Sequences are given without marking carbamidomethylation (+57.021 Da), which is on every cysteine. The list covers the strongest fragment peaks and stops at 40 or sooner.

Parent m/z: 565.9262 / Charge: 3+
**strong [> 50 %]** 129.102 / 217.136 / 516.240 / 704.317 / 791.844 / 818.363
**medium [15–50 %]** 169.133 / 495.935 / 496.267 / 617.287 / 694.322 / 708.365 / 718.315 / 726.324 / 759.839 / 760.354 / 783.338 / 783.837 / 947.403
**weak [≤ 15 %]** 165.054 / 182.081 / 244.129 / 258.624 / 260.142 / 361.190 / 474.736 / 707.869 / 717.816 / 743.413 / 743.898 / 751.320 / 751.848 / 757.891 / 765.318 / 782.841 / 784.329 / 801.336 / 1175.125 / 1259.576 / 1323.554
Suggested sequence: IMKTM(ox)QENSTPRED
Estimated confidence: very strong
Calculated monoisotopic mass: 1694.7604 Da | Precursor error: -2.1 ppm | Matched intensity: 62% | Protein: Complement C1s subcomponent (C1S, P09871) | Protein's organism: Homo sapiens | Neutral mass: 1694.757 Da
Peak labels: 516.240 y4, 217.136 a2, 704.317 y6, 818.363 y7, 791.844 y13 2+, 726.324 y12 2+, 617.287 y5, 783.837 y13-NH3 2+ isotope, 694.322 y12-CH4SO 2+, 947.403 y8, 783.338 y13-NH3 2+, 718.315 y12-NH3 2+ isotope, 260.142 internal-MK, 717.816 y12-NH3 2+, 1259.576 b11-H2O, 782.841 y13-H2O 2+, 258.624 y4 2+, 1323.554 y11, 801.336 y7-NH3, 361.190 internal-MKT

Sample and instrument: The sample originates from Homo sapiens. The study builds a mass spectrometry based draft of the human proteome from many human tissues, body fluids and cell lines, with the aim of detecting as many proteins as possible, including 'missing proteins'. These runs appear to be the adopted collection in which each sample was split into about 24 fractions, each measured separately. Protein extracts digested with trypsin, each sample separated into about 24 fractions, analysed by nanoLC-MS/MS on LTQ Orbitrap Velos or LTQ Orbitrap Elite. The fragmentation method was HCD.